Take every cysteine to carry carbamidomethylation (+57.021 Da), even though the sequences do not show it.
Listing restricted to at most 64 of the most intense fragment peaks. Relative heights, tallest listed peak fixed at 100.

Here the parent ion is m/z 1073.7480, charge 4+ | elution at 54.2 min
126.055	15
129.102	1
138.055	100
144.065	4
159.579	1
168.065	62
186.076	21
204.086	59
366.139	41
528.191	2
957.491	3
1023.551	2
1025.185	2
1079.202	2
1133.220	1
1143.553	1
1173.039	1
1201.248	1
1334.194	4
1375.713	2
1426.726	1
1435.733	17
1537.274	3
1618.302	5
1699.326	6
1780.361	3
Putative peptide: unassigned

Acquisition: Sample source (organism): Homo sapiens. Sample conditions: material: right atrium biopsy; clinical group: mitral valve regurgitation; fraction: 3. The sample was digested using trypsin. Data were collected with HCD fragmentation on Q Exactive.